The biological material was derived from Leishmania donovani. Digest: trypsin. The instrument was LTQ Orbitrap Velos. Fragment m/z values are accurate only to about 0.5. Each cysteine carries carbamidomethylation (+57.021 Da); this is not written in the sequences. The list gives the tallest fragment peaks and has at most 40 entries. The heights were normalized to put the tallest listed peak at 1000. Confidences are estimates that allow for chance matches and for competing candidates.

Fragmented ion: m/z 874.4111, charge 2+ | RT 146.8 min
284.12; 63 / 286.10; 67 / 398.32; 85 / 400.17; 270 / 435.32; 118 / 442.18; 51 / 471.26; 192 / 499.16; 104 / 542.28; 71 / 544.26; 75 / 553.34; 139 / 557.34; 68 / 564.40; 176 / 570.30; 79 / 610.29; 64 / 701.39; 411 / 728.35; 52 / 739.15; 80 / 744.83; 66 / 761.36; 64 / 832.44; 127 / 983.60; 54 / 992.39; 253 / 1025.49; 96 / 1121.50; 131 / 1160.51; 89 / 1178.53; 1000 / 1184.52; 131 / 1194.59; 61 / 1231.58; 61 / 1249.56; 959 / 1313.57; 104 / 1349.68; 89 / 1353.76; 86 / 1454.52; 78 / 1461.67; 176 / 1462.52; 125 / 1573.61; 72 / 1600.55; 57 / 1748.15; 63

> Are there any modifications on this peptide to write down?
The answer is no.

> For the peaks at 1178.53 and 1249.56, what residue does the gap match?
The spacing of 71.03 matches alanine (A), whose residue mass is 71.04.

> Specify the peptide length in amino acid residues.
Number of residues: 14.

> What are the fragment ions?
y9 (1178.53), y10 (1249.56), y5 (701.39), b3 (400.17), y7 (992.39), a4 (471.26), y4 (564.40), b5-NH3 (553.34), y8 (1121.50), b10 (1184.52), y6 (832.44), y3 (435.32), b4 (499.16), b11 (1313.57), y9-H2O (1160.51), b5 (570.30), b13 (1573.61), a5 (542.28), b2 (286.10), b6-NH3 (610.29), y10-H2O (1231.58), a7 (728.35)

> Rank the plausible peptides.
VWNVAGECMHEFLR
Confidence: secure
Alternative assignments: -

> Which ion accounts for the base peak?
At m/z 1178.53 the ion is y9, which denotes the last 9 residues (GECMHEFLR), charge 1+.

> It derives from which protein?
Antigen LACK (CGC20_12715, Q76LS6), residues 133 to 146 (shared; other genes: 2).

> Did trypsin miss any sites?
No site was missed.

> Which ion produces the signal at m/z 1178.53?
Ion y9 is the peak at m/z 1178.53: the last 9 residues (GECMHEFLR), charge 1+.